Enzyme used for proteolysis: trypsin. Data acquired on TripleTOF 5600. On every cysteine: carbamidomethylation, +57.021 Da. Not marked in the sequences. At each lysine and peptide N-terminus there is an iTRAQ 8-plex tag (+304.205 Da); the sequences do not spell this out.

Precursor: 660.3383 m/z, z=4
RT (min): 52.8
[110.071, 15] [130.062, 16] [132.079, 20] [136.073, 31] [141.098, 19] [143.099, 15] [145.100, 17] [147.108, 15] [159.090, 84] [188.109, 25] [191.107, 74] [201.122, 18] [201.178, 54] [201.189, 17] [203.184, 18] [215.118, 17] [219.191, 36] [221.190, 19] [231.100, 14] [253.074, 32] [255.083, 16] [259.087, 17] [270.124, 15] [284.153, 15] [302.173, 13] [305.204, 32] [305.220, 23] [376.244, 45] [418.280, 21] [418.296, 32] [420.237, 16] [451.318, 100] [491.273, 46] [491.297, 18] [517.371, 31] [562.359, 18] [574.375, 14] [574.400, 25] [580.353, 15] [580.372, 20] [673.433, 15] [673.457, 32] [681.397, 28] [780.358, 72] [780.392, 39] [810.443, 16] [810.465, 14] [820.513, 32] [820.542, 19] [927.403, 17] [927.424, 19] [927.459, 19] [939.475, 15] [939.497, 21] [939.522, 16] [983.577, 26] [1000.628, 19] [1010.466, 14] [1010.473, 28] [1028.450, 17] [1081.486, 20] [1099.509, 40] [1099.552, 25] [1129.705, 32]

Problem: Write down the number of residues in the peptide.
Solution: Its length is 18 residues.

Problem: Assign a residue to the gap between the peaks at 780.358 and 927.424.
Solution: The difference is 147.066, which corresponds to phenylalanine (F), residue mass 147.068.

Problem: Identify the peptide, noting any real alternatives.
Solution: AN(+0.98)SSDFTAWTSLIEETEK (confident)

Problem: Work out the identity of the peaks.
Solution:
y1	451.318
y2	580.353
y3	681.397
y4	810.443
y5	939.497
b1	376.244
b2	491.273
b5	780.358
b6	927.424
b8	1099.509
b7-H2O	1010.473
b8-H2O	1081.486
W immonium	159.090

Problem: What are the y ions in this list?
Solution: y1, y2, y3, y4 and y5.

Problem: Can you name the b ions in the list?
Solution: b1, b2, b5, b6 and b8.

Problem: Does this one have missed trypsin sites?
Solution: No, none.

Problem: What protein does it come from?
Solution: Suppressor of forked domain-containing protein (Ahy_A06g027801, A0A445CPT5), residues 215 to 232; it is shared, with other genes numbering 1.